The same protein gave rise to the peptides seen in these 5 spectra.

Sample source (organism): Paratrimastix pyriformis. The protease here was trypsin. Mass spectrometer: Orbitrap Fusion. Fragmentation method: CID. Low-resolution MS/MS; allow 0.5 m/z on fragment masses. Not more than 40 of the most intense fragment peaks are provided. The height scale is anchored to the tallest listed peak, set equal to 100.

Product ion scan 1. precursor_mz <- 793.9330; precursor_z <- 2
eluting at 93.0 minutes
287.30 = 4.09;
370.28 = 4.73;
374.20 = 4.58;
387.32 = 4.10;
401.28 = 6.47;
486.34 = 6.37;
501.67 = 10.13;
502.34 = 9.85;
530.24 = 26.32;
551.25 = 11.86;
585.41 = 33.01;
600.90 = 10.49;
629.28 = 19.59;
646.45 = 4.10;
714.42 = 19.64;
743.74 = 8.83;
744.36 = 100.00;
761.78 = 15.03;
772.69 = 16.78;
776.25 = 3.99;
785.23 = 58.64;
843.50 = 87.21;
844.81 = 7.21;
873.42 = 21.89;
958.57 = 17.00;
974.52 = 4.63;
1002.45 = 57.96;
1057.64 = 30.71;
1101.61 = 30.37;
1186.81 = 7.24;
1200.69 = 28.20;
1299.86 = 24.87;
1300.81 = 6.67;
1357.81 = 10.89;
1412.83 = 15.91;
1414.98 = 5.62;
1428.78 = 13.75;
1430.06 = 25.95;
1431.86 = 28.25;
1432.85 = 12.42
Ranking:
1. [+229.1629]-GNEVDEEVVVLR, probability 99%
Interpreted peaks:
b1 287.30
y3-NH3 370.28
y3 387.32
b2 401.28
y4 486.34
a3 502.34
b3 530.24
y5 585.41
b4 629.28
y6 714.42
b5 744.36
precursor-H2O++ 785.23
y7 843.50
b6 873.42
y8 958.57
a7 974.52
b7 1002.45
y9 1057.64
b8 1101.61
y10 1186.81
b9 1200.69
b10 1299.86
b11 1412.83

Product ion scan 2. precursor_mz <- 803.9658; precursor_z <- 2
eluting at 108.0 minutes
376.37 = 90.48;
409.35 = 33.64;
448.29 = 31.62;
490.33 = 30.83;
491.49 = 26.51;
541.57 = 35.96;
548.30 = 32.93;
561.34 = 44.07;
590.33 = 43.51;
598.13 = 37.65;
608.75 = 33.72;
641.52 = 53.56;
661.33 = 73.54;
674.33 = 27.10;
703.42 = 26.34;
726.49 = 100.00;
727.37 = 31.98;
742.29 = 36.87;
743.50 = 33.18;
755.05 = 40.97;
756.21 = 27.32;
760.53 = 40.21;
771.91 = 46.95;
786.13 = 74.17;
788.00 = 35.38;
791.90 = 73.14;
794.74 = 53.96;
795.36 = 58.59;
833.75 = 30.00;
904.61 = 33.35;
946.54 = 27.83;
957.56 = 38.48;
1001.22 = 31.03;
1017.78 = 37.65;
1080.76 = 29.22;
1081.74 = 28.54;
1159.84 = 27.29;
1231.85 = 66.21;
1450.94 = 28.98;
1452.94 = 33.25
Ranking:
1. [+229.1629]-SMAALTEIANK[+229.1629], probability 99%
Interpreted peaks:
y1 376.37
b2 448.29
y2 490.33
y3 561.34
b4 590.33
y4 674.33
b5 703.42
precursor-H2O++ 795.36
y6 904.61
y7 1017.78
y9 1159.84
b10 1231.85

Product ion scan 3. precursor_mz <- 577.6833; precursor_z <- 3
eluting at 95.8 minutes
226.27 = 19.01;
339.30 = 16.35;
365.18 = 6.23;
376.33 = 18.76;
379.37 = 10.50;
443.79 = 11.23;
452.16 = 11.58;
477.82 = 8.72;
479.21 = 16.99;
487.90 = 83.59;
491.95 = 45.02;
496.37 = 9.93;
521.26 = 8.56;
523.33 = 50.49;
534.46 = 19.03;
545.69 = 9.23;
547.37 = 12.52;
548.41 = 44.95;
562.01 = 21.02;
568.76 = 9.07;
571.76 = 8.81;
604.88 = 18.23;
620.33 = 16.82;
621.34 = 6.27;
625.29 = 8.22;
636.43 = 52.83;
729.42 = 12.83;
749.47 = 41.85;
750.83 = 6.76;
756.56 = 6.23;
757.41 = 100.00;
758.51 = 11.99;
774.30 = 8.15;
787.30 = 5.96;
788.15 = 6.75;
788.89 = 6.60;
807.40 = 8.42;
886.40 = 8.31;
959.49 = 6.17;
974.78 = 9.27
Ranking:
1. [+229.1629]-YQVHPQILFK[+229.1629], probability 99%
Interpreted peaks:
a1 365.18
y1 376.33
b4++ 379.37
y6++ 487.90
b6++ 491.95
b2 521.26
y2 523.33
b7++ 548.41
precursor-H2O+++ 571.76
b8++ 604.88
b3 620.33
b3 iso1 621.34
y3 636.43
a4 729.42
y4 749.47
b4 757.41
b4 iso1 758.51

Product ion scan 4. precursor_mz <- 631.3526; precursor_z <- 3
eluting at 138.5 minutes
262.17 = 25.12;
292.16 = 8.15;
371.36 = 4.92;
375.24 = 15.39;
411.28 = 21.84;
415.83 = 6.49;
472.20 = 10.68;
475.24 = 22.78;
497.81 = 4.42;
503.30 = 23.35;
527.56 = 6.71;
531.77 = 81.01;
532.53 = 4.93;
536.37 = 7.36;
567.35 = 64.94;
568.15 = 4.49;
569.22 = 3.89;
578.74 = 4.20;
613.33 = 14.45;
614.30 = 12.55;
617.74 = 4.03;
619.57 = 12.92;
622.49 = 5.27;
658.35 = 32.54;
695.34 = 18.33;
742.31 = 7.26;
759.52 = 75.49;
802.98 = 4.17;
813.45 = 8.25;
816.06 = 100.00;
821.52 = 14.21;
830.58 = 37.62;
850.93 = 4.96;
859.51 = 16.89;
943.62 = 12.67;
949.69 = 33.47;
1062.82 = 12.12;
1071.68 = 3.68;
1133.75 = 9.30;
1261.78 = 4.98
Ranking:
1. [+229.1629]-VDTLYQLAQQQLSR, probability 99%
Interpreted peaks:
y2 262.17
y3 375.24
b5++ 411.28
y7++ 415.83
y8++ 472.20
b6++ 475.24
y4 503.30
b7++ 531.77
y9++ 536.37
b8++ 567.35
y5-H2O 613.33
y10++ 617.74
b9-H2O++ 622.49
b4 658.35
b10++ 695.34
y6 759.52
y7-NH3 813.45
b12++ 816.06
b5 821.52
y7 830.58
b13++ 859.51
y8 943.62
b6 949.69
b7 1062.82
y9 1071.68
b8 1133.75
b9 1261.78

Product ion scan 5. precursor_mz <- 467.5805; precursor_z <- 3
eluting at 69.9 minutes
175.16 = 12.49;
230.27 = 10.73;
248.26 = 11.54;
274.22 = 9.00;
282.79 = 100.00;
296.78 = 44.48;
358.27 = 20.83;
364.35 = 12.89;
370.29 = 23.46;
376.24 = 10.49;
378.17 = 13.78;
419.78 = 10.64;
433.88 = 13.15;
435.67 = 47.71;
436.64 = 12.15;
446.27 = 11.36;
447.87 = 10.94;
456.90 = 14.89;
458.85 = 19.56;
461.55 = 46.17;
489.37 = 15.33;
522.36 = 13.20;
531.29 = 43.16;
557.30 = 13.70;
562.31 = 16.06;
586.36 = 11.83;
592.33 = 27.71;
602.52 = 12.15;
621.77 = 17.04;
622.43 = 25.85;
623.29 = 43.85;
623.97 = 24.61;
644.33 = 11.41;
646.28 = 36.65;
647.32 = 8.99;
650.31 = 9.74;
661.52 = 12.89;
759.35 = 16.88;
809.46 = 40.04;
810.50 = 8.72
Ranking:
1. [+229.1629]-QPHYDWGLR, probability 99%
Interpreted peaks:
y1 175.16
b3++ 296.78
b1 358.27
b4++ 378.17
b5++ 435.67
precursor-H2O+++ 461.55
y8++ 522.36
y4 531.29
b7++ 557.30
b3 592.33
y5 646.28
y5 iso1 647.32
y6 809.46
y6 iso1 810.50

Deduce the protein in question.
Dynein heavy chain 2 (PAPYR_7518, A0ABQ8UCZ1).